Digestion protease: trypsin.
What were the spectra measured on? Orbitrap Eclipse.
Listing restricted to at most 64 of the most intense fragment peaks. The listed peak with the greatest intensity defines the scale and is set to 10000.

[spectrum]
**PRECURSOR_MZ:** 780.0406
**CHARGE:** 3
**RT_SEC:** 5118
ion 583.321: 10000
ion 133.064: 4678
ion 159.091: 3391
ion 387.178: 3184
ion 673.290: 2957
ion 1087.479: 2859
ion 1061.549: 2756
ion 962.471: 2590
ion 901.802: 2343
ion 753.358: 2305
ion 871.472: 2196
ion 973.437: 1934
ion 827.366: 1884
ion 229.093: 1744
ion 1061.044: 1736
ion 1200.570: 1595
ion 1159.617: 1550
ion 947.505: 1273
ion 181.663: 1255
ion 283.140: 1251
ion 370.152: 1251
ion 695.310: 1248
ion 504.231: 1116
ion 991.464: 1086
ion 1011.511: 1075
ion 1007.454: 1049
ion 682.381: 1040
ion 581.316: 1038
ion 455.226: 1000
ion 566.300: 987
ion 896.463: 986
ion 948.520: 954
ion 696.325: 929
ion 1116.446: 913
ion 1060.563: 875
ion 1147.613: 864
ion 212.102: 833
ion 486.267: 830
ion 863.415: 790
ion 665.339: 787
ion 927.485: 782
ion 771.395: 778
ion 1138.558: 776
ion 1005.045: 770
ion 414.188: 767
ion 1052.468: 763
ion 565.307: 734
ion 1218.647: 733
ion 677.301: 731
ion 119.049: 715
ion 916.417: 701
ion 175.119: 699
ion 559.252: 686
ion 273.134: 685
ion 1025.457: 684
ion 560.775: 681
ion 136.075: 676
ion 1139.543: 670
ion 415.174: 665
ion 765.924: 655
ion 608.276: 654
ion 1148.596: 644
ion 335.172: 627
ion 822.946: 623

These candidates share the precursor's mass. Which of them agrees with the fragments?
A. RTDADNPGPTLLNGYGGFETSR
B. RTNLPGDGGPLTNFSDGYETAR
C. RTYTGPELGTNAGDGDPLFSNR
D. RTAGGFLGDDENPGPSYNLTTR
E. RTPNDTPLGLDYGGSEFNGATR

Answer: A
Matching b and y ions: 13 for A, 2 for B, 1 for C, 1 for D and 2 for E.

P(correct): 99%
Fragment annotation: 136.075 [imm. Y], 175.119 [y1], 414.188 [b8²⁺], 504.231 [b10-H2O²⁺], 559.252 [b5], 560.775 [b11-H2O²⁺], 673.290 [b6], 696.325 [y6], 753.358 [y7], 827.366 [b8], 916.417 [y8], 973.437 [y9], 1007.454 [b10-H2O], 1025.457 [b10], 1087.479 [y10], 1138.558 [b11], 1200.570 [y11]
Another precursor seems to contribute: GGNWPSQTGHSPAVPNALQASLGHAVPPAGNK [z=4] - 229.093 [b3], 415.174 [b4], 486.267 [y5], 583.321 [y6], 947.505 [y10]